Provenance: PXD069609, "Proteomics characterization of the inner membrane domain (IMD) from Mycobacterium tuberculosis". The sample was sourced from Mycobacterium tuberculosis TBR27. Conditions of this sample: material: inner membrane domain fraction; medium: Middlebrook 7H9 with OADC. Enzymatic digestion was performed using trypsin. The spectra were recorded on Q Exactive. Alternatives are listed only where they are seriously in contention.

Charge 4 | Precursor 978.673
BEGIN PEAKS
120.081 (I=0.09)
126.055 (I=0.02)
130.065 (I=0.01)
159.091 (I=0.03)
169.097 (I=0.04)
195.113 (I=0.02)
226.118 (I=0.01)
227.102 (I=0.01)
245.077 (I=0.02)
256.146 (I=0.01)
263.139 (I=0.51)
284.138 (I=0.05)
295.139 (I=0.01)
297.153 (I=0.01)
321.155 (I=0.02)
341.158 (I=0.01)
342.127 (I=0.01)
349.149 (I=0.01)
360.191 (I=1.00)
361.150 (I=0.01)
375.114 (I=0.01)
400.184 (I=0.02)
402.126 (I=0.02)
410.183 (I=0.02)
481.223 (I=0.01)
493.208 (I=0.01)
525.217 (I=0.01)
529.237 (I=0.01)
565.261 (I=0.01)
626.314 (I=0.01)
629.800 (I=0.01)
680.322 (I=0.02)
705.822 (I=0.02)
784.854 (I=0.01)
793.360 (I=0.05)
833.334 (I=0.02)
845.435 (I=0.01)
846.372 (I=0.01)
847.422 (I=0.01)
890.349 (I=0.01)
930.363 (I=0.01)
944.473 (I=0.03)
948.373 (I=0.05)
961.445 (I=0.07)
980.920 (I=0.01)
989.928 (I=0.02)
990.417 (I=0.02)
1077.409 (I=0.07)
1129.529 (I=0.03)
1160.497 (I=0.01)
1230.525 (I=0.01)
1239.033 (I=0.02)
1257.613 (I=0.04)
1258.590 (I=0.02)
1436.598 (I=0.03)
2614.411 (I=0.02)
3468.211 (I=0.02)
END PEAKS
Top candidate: SGGFGSGSRPAPAQTSSASGDDPWGSAPASGSFGGGDDEPPF
How sure: 90%
Other candidates: none
Theoretical neutral mass: 3910.6579 Da; Intensity explained: 81%; Backbone bonds with an ion: 11 of 41; Observed mass: 3910.663 Da
Peak assignments:
y3+ 360.191
y2+ 263.139
imm. F 120.081
b11+ 961.445
PW internal 284.138
b9+ 793.360
PA internal 169.097
b14+ 1257.613
imm. W 159.091
y15+ 1436.598
b13+ 1129.529
PP internal 195.113
y8+ 833.334
DE internal 245.077
PASGS internal 400.184
a4+ 321.155
b11++ 481.223
b4+ 349.149
b22-NH3++ 980.920
b13++ 565.261
y9+ 890.349
EP internal 227.102
SGDD internal 375.114
PAQ internal 297.153
PW-CO internal 256.146
b6+ 493.208
DEP internal 342.127
PWG internal 341.158